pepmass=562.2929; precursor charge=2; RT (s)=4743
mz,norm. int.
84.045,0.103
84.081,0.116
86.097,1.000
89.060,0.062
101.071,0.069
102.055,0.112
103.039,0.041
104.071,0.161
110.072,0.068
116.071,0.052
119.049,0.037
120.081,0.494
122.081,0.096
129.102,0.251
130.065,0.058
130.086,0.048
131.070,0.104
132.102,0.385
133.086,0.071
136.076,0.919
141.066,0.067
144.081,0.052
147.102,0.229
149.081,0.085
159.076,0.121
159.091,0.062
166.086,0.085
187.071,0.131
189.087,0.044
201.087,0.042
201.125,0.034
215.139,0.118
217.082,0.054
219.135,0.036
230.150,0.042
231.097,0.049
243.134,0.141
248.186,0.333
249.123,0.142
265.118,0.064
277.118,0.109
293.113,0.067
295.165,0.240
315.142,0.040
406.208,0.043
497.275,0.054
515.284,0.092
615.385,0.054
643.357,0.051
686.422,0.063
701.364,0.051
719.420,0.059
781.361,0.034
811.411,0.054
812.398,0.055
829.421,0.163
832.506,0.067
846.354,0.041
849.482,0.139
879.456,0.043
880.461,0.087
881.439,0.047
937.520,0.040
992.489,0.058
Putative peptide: GETKVWQYI (confidence 99%)
Calculated mass: 1122.5710 Da
Mass error: +0.3 ppm
Intensity explained: 50%
Bonds covered: 5 of 8
Protein match: Nucleolar GTP-binding protein 2 (GNL2, Q13823)
Location: 343-351
Taxon: Homo sapiens
Measured neutral mass: 1122.571 Da
Order not fixed by the main ion series: G1-E2, T3-V5
Assignments: L/I immonium at 86.097, Y immonium at 136.076, y1 at 132.102, y2 at 295.165, b7 at 829.421, b2 at 187.071, a2 at 159.076, K-NH3 immonium at 84.081, E immonium at 102.055, E-H2O immonium at 84.045, b5 at 515.284, Q immonium at 101.071, W immonium at 159.091, b8 at 992.489, b7-NH3 at 812.398, b5-H2O at 497.275, b7-H2O at 811.411, b6 at 701.364, internal-ET at 231.097, b7-H2O++ at 406.208, internal-TK at 230.150, y7 at 937.520

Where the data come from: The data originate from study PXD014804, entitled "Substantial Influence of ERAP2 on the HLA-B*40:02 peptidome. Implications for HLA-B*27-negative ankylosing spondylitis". Species sampled: Homo sapiens. HLA class I peptides immunopurified from 1x10^9 cells with W6/32 antibody, eluted with 1% TFA, 5 kDa filtered; Reprosil C18-Aqua capillary column, 180 min 7-40% acetonitrile gradient, Q Exactive Plus data-dependent MS/MS. Protease: none. Ion dissociation was performed by HCD.